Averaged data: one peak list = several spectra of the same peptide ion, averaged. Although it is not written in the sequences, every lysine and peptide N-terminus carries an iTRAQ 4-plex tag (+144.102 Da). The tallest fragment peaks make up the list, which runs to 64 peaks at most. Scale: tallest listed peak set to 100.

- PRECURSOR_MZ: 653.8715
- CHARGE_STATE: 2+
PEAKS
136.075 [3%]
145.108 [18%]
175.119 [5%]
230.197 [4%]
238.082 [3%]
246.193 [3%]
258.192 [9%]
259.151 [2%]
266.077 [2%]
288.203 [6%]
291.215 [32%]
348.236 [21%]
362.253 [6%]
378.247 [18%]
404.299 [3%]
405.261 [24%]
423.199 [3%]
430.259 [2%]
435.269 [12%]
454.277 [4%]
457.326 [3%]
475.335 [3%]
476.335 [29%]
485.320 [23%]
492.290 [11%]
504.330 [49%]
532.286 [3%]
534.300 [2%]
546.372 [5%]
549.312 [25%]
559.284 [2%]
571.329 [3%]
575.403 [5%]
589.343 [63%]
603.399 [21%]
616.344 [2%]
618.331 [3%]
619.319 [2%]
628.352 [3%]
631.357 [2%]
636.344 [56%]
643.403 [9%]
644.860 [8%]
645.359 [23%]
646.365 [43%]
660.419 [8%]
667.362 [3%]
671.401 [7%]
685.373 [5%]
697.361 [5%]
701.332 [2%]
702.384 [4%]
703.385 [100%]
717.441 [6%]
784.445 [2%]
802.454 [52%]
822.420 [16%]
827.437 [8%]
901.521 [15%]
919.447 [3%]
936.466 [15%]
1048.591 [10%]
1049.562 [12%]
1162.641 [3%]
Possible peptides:
1) ILNWSGNSK - 99%
Modifications: only the fixed ones | Formula: C53[13C]6H95N15[15N]2O16 | Share of listed intensity explained: 33% | Cleavages seen: 8 of 8 | Residues the ladder does not order: none
Assigned peaks: 291.215 (y1) | 378.247 (y2) | 492.290 (y3) | 549.312 (y4) | 636.344 (y5) | 822.420 (y6) | 936.466 (y7) | 258.192 (b1) | 485.320 (b3) | 671.401 (b4) | 532.286 (y4-NH3) | 618.331 (y5-H2O) | 619.319 (y5-NH3) | 919.447 (y7-NH3) | 230.197 (a1) | 457.326 (a3) | 643.403 (a4) | 645.359 (precursor-NH3²⁺) | 145.108 (cleaved tag)

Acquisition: Organism of origin: Plasmodium falciparum. For these spectra the fragmentation method was HCD.